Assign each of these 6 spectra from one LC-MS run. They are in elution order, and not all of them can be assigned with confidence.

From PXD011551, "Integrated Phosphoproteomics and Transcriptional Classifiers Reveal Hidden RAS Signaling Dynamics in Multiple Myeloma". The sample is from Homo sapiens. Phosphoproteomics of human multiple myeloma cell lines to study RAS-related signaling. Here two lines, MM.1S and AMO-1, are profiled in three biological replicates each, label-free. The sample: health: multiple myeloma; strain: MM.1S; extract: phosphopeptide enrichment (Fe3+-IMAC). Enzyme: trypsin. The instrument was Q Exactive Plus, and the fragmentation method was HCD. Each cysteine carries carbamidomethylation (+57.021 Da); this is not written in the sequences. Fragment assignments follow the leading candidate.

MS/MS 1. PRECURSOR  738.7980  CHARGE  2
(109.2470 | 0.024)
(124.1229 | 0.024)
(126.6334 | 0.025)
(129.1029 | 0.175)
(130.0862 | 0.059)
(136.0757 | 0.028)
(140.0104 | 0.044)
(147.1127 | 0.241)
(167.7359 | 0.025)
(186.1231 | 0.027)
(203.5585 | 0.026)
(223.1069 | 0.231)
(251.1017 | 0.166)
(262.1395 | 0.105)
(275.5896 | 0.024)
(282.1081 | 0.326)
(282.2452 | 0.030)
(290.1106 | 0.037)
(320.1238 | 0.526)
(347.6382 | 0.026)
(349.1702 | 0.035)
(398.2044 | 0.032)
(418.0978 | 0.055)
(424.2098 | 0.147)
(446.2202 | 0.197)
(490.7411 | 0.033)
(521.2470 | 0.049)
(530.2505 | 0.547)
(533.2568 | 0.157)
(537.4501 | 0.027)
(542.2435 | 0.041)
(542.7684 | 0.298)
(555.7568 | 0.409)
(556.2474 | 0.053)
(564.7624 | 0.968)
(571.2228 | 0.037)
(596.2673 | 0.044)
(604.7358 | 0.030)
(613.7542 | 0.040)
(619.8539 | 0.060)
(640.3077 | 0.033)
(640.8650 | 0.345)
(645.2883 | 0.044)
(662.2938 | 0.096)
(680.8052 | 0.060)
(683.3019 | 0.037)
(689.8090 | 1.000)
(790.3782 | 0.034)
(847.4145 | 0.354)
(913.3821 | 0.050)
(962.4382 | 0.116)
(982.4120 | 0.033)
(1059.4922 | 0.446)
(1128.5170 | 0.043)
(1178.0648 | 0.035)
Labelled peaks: 147.11 = y1 +K | 262.14 = y2 +D | 349.17 = y3 +S | 446.22 = y4 +P | 533.26 = y5 +S | 662.29 = y6 +E | 847.41 = y8 +GK | 424.21 = y8++ | 962.44 = y9 +D | 1059.49 = y10 +P | 530.25 = y10++ | 613.75 = y11++ +S(ph) | 251.10 = b2 +SY | 418.10 = b3 +S(ph) | 129.10 = y1-H2O | 130.09 = y1-NH3 | 521.25 = y10-H2O++ | 1128.52 = y11-H3PO4 | 564.76 = y11-H3PO4++ | 604.74 = y11-H2O++ | 320.12 = b3-H3PO4 | 223.11 = a2 | 689.81 = precursor-H3PO4++ | 186.12 = int. GK | 398.20 = int. PDGK | 136.08 = immonium Y
Potential peptides:
#1 SYS(ph)PDGKESPSDK	99%
Precursor error: -0.2 ppm
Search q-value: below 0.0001
Protein: Matrin-3 (MATR3, P43243)
Order not fixed by the main ion series: S1-Y2, G6-K7

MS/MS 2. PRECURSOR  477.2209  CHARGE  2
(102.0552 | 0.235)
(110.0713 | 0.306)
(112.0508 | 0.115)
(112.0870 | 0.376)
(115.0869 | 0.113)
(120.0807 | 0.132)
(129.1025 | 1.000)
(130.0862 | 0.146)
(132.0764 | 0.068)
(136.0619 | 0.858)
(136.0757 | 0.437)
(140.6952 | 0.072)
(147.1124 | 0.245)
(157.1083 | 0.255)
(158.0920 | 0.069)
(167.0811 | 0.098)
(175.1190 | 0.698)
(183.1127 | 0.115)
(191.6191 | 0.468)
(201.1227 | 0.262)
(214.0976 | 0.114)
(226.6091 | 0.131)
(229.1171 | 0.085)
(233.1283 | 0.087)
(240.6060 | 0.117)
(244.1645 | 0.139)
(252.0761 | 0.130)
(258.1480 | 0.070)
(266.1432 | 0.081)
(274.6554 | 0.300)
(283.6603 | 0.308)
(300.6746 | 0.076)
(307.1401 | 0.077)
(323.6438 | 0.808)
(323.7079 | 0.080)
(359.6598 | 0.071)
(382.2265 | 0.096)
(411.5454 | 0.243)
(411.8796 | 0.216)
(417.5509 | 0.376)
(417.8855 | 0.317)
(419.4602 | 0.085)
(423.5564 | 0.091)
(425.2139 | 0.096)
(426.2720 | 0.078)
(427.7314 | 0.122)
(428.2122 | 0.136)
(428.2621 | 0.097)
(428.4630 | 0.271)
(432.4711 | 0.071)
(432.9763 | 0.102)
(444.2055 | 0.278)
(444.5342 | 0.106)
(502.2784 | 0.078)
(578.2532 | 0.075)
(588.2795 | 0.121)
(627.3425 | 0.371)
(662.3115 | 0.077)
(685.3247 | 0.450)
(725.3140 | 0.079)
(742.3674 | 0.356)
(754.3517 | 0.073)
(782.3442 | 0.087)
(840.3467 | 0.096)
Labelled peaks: 147.11 = y1 +K | 244.16 = y2 +P | 725.31 = y6 | 840.35 = y7 +D | 229.12 = b2 +ID | 129.10 = y1-H2O | 130.09 = y1-NH3 | 426.27 = y4-H2O | 627.34 = y6-H3PO4 | 742.37 = y7-H3PO4 | 201.12 = a2
Potential peptides:
#1 IDS(ph)NISPK	40%
#2 LDSQVS(ph)PK	25%
More than one sequence is compatible with the scan.

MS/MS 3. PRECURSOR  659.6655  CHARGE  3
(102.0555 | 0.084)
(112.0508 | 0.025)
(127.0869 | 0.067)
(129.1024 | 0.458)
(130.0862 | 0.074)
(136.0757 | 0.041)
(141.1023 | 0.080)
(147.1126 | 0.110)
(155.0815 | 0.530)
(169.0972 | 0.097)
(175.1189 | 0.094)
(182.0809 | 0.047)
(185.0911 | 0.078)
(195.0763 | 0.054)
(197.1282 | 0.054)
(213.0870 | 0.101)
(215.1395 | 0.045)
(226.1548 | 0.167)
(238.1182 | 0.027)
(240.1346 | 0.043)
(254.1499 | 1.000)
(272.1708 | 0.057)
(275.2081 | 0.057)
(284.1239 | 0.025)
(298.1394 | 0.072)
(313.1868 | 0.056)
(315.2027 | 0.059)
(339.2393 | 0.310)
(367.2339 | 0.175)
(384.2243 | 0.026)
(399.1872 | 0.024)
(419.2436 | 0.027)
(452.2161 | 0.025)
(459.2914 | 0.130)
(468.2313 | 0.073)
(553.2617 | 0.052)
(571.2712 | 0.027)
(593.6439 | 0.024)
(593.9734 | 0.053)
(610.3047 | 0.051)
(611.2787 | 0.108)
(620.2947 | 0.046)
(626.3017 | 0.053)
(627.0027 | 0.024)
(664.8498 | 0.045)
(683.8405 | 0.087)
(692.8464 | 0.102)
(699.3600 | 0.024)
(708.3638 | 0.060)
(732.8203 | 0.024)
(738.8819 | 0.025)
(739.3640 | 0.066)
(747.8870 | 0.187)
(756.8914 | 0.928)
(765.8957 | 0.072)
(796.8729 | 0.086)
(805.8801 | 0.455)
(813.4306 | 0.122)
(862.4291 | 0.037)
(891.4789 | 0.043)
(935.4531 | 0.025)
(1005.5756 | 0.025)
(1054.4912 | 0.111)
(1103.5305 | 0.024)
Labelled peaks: 147.11 = y1 +K | 275.21 = y2 +K | 459.29 = y4 +PS | 805.88 = y15++ | 862.43 = y16++ +I | 155.08 = b2 +PG | 254.15 = b3 +V | 367.23 = b4 +I | 129.10 = y1-H2O | 130.09 = y1-NH3 | 664.85 = y13-H3PO4++ | 708.36 = y14-H3PO4++ | 756.89 = y15-H3PO4++ | 796.87 = y15-H2O++ | 813.43 = y16-H3PO4++ | 891.48 = y18-H3PO4++ | 127.09 = a2 | 226.15 = a3 | 339.24 = a4 | 627.00 = precursor-H3PO4+++ | 185.09 = int. PS | 313.19 = int. PSK | 102.06 = immonium E
Potential peptides:
#1 PGVIPSESNGLSRGS(ph)PSKK	75%
#2 PGVIPSESNGLS(ph)RGSPSKK	15%
#3 PGVIPSES(ph)NGLSRGSPSKK	10%
The peaks do not settle the modification site.
Protein: Ubiquitin carboxyl-terminal hydrolase 1 (USP1, O94782)

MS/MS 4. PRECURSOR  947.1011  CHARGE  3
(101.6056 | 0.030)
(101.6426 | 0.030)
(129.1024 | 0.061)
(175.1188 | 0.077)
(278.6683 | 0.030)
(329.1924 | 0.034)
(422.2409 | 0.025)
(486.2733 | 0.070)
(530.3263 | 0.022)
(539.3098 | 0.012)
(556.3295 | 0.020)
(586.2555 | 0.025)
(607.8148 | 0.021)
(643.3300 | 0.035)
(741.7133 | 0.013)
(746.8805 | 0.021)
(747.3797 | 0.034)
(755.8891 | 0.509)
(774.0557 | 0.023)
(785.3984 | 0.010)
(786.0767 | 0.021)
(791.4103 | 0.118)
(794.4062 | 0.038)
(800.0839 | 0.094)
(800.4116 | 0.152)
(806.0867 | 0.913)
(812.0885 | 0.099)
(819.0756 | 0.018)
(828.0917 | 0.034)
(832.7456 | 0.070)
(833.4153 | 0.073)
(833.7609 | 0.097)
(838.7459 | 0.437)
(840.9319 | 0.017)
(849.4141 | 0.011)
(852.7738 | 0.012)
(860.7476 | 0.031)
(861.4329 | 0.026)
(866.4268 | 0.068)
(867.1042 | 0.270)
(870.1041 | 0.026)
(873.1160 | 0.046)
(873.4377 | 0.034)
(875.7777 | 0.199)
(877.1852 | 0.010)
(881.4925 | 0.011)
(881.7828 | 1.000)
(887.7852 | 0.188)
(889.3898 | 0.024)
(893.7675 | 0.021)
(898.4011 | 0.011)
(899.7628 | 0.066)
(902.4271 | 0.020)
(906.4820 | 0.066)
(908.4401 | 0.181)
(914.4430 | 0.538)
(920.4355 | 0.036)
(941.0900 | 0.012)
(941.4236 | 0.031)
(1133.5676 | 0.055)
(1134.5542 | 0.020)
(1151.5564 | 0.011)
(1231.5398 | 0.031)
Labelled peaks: 175.12 = y1 +R | 556.33 = y4 +PQR | 278.67 = y4++ | 329.19 = y5++ +T | 422.24 = y7++ +SV | 486.27 = y8++ +Q | 607.81 = y10++ +NE | 643.33 = y11++ +A | 755.89 = y13++ +PQ | 838.75 = y22+++ | 539.31 = y4-NH3 | 746.88 = y13-H2O++ | 747.38 = y13-NH3++ | 1151.56 = y20-H2O++ | 1231.54 = b12-H3PO4 | 914.44 = precursor-H3PO4+++ | 941.09 = precursor-H2O+++ | 941.42 = precursor-NH3+++
Potential peptides:
#1 SGT(ph)PPRQGSITS(ph)PQANEQSVTPQRR	40%
#2 S(ph)GTPPRQGSITS(ph)PQANEQSVTPQRR	25%
#3 SGTPPRQGS(ph)ITS(ph)PQANEQSVTPQRR	10%
The peaks do not settle the modification site.

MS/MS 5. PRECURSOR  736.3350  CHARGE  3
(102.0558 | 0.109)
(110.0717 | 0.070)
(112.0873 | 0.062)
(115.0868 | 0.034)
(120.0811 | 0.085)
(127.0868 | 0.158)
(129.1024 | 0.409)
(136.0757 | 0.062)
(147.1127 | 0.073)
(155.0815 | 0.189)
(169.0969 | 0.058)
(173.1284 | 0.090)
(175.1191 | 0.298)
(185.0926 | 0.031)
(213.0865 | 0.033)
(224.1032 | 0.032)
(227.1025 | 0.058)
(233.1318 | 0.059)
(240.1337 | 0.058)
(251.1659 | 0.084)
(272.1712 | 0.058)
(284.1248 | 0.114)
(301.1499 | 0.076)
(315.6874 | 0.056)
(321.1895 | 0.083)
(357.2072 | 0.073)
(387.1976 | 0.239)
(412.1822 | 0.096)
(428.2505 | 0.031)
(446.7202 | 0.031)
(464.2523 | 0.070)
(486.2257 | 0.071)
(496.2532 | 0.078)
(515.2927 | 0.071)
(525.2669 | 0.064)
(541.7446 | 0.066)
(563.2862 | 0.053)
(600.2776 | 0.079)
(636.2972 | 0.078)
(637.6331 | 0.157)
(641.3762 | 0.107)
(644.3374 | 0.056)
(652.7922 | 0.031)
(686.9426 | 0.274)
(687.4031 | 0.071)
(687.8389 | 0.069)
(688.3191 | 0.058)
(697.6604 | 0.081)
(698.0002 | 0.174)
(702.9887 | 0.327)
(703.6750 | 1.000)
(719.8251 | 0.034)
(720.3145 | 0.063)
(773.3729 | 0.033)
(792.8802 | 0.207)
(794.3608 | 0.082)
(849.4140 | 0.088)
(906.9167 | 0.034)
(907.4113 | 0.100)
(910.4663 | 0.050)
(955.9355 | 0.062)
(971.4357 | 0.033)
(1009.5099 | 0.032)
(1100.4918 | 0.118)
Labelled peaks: 175.12 = y1 +R | 387.20 = y3 +PD | 515.29 = y4 +K | 644.34 = y5 +E | 773.37 = y6 +E | 155.08 = b2 +GP | 284.12 = b3 +E | 412.18 = b4 +Q | 525.27 = b5 +I | 910.47 = b8 +KQE | 971.44 = y8-H3PO4 | 486.23 = y8-H3PO4++ | 1100.49 = y9-H3PO4 | 600.28 = y10-H3PO4++ | 792.88 = y13-H3PO4++ | 849.41 = y14-H3PO4++ | 127.09 = a2 | 703.68 = precursor-H3PO4+++ | 185.09 = int. PD-CO | 213.09 = int. PD | 227.10 = int. PE | 102.06 = immonium E | 112.09 = immonium R-NH3
Potential peptides:
#1 GPEQIKQEVES(ph)EEEKPDR	99%
Precursor error: +1.8 ppm
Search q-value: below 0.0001
Protein: Cysteine-rich protein 2-binding protein (KAT14, Q9H8E8)
Order not fixed by the main ion series: G1-P2, K6-E8, V9-E12, P16-D17

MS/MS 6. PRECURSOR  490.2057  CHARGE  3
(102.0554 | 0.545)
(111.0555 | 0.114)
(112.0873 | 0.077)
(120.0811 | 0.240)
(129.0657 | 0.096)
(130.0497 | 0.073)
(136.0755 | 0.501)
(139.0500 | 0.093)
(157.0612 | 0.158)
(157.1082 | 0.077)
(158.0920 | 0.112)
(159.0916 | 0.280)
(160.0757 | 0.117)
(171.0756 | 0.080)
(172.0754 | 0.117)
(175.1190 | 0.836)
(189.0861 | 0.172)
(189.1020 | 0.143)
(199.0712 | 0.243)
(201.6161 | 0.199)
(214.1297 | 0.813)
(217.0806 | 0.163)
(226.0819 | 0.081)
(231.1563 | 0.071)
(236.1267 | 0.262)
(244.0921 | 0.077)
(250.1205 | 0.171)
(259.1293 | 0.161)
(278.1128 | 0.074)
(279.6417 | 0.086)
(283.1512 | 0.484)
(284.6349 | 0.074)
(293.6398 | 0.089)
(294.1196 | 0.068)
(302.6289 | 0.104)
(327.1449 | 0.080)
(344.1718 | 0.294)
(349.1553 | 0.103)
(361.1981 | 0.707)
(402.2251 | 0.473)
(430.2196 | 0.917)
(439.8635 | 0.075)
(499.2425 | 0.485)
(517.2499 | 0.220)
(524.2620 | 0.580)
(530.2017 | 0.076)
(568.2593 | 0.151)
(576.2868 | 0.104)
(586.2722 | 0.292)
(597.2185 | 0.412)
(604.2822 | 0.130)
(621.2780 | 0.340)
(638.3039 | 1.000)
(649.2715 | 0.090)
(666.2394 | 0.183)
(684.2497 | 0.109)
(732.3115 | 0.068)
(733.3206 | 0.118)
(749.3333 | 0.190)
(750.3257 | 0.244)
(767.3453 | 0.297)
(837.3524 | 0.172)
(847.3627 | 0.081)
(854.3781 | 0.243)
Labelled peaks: 175.12 = y1 +R | 361.20 = y2 +W | 524.26 = y3 +Y | 638.30 = y4 +N | 767.35 = y5 +E | 854.38 = y6 +S | 214.13 = b2 +RG | 157.11 = y1-H2O | 158.09 = y1-NH3 | 344.17 = y2-NH3 | 621.28 = y4-NH3 | 749.33 = y5-H2O | 750.33 = y5-NH3 | 837.35 = y6-NH3 | 283.15 = b3-H3PO4 | 430.22 = b4-H3PO4 | 517.25 = b5-H3PO4 | 597.22 = b5-H2O | 259.13 = b5-H3PO4++ | 604.28 = b6-H3PO4 | 684.25 = b6-H2O | 733.32 = b7-H3PO4 | 847.36 = b8-H3PO4 | 189.09 = int. SE-CO | 199.07 = int. SE-H2O | 217.08 = int. SE | 226.08 = int. EN-H2O | 244.09 = int. EN | 250.12 = int. NY-CO | 278.11 = int. NY | 102.06 = immonium E | 112.09 = immonium R-NH3 | 120.08 = immonium F | 136.08 = immonium Y | 159.09 = immonium W
Potential peptides:
#1 RGS(ph)FSSENYWR	99%
Precursor error: +1.4 ppm
Protein: RNA demethylase ALKBH5 (ALKBH5, Q6P6C2)
Order not fixed by the main ion series: R1-G2, S3-S5